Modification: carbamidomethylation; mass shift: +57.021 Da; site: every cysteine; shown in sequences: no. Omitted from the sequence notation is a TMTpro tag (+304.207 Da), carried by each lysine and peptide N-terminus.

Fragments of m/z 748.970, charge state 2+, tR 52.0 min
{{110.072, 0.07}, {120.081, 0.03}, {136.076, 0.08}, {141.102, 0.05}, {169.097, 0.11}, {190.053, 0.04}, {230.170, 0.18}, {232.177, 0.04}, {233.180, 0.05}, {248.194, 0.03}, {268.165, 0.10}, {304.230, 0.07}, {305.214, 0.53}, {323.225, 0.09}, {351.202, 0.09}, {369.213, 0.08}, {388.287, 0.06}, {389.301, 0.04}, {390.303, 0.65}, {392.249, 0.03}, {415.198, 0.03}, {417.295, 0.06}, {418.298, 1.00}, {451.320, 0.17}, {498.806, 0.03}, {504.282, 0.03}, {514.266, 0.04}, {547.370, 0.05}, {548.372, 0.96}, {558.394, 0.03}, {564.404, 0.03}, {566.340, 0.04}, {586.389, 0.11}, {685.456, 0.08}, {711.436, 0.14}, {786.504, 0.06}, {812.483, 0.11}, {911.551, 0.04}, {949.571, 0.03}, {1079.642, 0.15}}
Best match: IPAVTYPK
Posterior probability: 99%
Mods: only the fixed ones
Elemental formula: C59[13C]14H119N11[15N]4O17
Calculated monoisotopic mass: 1495.9259 Da
Backbone bonds with an ion: 6 of 7
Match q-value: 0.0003
Protein's organism: Homo sapiens
Order taken from the database: P2-A3
Peak identities:
y1 +K: 451.32
y2 +P: 548.37
y3 +Y: 711.44
y4 +T: 812.48
y5 +V: 911.55
y7 +PA: 1079.64
b1 +I: 418.30
b3 +PA: 586.39
b4 +V: 685.46
b5 +T: 786.50
b6 +Y: 949.57
a1: 390.30
a3: 558.39
internal PA-CO: 141.10
internal PA: 169.10
internal PAV: 268.17
internal PAVT: 369.21
imm. Y: 136.08
intact tag: 305.21

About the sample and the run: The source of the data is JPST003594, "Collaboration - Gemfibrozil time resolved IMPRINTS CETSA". Species: Homo sapiens. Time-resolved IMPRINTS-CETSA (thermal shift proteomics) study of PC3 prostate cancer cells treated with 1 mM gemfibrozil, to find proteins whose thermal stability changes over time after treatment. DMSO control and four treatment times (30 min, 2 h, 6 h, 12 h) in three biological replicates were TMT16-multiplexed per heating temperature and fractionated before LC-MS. Sample details: strain: PC3; fraction: 18. Digestion of the proteins employed trypsin. Acquisition details: instrument Q Exactive, fragmentation HCD.